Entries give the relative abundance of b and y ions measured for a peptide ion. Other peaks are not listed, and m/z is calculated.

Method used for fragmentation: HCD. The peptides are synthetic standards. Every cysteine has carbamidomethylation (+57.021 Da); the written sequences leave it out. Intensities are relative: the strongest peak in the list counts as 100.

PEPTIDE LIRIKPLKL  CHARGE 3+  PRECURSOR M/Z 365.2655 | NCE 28
132.102 54 y1
235.670 25 y4 2+
260.197 35 y2
361.258 8 b6 2+
373.281 9 y3
383.277 22 b3
417.800 7 b7 2+
434.311 18 y7 2+
470.334 26 y4
481.847 20 b8 2+
490.853 100 y8 2+
496.361 8 b4
624.456 27 b5
721.508 16 b6
834.592 15 b7

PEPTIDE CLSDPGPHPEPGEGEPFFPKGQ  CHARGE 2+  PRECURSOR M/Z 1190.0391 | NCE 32
274.122 2 b2
332.193 8 y3
429.246 100 y4
476.181 2 b4
576.314 14 y5
780.325 7 b15 2+
820.435 23 y7
864.367 10 b8
952.452 82 y18 2+
975.920 3 b18 2+
1090.462 12 b10
1289.616 12 y12
1515.711 7 y14
1559.643 8 b15

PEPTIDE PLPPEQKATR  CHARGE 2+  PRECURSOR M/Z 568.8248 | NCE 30
175.119 1 y1
211.144 5 b2
276.167 1 y2
308.197 1 b3
347.204 1 y3
366.704 1 y6 2+
415.230 6 y7 2+
463.756 100 y8 2+
520.298 2 y9 2+
603.357 1 y5
732.400 1 y6
829.453 6 y7
926.505 15 y8

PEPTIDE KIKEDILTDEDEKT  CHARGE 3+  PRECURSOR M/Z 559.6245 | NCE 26
120.066 11 y1
242.186 7 b2
248.160 12 y2
307.679 11 b5 2+
364.221 30 b6 2+
368.653 3 y6 2+
370.281 2 b3
377.203 19 y3
419.177 22 y7 2+
420.763 32 b7 2+
471.287 14 b8 2+
475.719 9 y8 2+
492.230 13 y4
499.324 2 b4
528.800 18 b9 2+
593.322 5 b10 2+
614.351 16 b5
621.273 18 y5
650.835 26 b11 2+
715.357 13 b12 2+
727.435 56 b6
736.300 50 y6
774.886 6 y13 2+
779.404 11 b13 2+
837.347 100 y7
840.519 24 b7
941.567 4 b8
950.431 14 y8
1063.515 1 y9
1300.663 1 b11

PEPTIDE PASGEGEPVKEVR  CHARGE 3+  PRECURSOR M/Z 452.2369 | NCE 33
169.097 30 b2
175.119 12 y1
256.129 7 b3
266.166 3 y4 2+
274.187 39 y2
313.151 2 b4
364.227 63 y6 2+
403.230 17 y3
442.193 5 b5
457.259 17 y8 2+
499.215 5 b6
521.780 9 y9 2+
531.325 43 y4
550.291 23 y10 2+
593.807 78 y11 2+
628.257 20 b7
629.325 60 y12 2+
727.446 100 y6
856.489 5 y7
913.510 21 y8
1042.553 3 y9
1099.574 5 y10

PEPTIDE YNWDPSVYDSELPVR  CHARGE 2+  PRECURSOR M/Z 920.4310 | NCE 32
175.119 35 y1
278.114 60 b2
371.240 25 y3
464.193 6 b3
484.324 13 y4
579.220 7 b4
631.325 17 y11 2+
700.399 25 y6
815.426 13 y7
978.489 34 y8
1077.557 8 y9
1164.589 14 y10
1261.642 100 y11
1376.669 18 y12
1562.749 6 y13

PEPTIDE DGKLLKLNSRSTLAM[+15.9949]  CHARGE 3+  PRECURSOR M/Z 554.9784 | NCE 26
166.053 58 y1
237.090 25 y2
301.151 5 b3
414.235 7 b4
504.761 2 y9 2+
527.319 8 b5
568.808 3 y10 2+
625.350 10 y11 2+
655.414 3 b6
657.380 6 b12 2+
681.892 23 y12 2+
713.922 38 b13 2+
749.441 100 b14 2+
895.430 4 y8

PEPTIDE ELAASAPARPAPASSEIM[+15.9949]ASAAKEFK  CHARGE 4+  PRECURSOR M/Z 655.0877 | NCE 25
147.113 2 y1
243.134 17 b2
294.181 7 y2
314.171 7 b3
385.208 3 b4
423.224 2 y3
472.234 2 y13 3+
472.240 2 b5
499.752 1 y9 2+
528.264 3 y15 3+
556.294 5 y10 2+
584.294 19 y17 3+
620.816 1 y11 2+
622.356 1 y5
636.328 1 y18 3+
645.844 2 b14 2+
660.007 1 y19 3+
664.332 1 y12 2+
689.360 1 b15 2+
692.358 69 y20 3+
707.848 2 y13 2+
711.367 1 b8
716.037 37 y21 3+
745.048 100 y22 3+
753.881 2 b16 2+
768.727 48 y23 3+
780.425 3 y7
791.893 8 y15 2+
792.406 83 y24 3+
824.413 1 b25 3+
875.938 9 y17 2+
953.988 1 y18 2+
998.494 3 b21 2+
998.498 3 y9
1038.033 1 y20 2+
1111.582 2 y10
1117.068 1 y22 2+